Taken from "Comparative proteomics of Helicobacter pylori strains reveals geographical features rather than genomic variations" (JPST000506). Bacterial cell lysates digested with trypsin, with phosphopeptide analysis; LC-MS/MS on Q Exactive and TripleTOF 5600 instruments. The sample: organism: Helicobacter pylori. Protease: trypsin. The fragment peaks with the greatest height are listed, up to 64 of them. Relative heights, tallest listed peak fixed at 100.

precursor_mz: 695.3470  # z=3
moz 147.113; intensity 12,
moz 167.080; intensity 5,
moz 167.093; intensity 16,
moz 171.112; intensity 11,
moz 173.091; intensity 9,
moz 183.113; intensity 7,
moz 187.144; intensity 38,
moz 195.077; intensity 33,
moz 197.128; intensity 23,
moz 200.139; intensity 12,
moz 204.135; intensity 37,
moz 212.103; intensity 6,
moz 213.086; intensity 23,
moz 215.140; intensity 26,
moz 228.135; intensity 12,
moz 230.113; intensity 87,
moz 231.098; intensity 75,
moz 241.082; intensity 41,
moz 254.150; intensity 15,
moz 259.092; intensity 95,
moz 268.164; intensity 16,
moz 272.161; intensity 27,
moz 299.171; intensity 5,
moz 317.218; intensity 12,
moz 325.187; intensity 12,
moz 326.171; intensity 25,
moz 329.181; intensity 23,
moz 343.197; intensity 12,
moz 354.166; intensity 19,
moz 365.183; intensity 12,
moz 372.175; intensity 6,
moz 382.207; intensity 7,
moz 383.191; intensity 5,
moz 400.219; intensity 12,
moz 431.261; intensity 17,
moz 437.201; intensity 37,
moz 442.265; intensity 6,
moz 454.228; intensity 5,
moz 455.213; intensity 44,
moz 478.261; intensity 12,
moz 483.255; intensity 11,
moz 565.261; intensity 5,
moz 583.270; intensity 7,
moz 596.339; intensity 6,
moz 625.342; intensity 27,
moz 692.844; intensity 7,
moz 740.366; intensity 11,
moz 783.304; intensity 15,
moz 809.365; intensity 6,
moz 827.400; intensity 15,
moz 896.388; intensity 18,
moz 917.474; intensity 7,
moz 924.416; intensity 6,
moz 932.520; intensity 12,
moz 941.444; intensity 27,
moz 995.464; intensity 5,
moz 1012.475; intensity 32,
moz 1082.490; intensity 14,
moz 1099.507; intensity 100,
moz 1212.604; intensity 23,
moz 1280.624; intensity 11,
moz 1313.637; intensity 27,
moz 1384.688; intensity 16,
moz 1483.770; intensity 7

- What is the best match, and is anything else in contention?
  1) EEITQVATISANSDH[+57.0215]NIGK, probability 90%

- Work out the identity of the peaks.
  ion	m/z
y1	147.113
VA internal	171.112
AT internal	173.091
IT-CO internal	187.144
IT-H2O internal	197.128
QV-CO internal	200.139
y2	204.135
TQ-H2O internal	212.103
IT internal	215.140
QV internal	228.135
TQ internal	230.113
a2	231.098
b2-H2O	241.082
VAT-H2O internal	254.150
b2	259.092
VAT internal	272.161
QVA internal	299.171
y3	317.218
ITQ-H2O internal	325.187
TQV internal	329.181
ITQ internal	343.197
b3-H2O	354.166
b3	372.175
TQVA internal	400.219
y4	431.261
ITQV internal	442.265
b4-H2O	455.213
b5-H2O	583.270
y5	625.342
y13++	692.844
y6	740.366
y7	827.400
y8-NH3	924.416
y8	941.444
y9	1012.475
y10-NH3	1082.490
y10	1099.507
y11	1212.604
y12	1313.637
y13	1384.688

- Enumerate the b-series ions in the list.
  b2 and b3.

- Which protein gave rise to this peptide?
  Chaperonin GroEL (groEL, P42383, Helicobacter pylori), residues 141 to 159.

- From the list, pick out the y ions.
  y1, y2, y3, y4, y5, y6, y7, y8, y9, y10, y11, y12 and y13.

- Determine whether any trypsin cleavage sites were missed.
  The peptide contains none.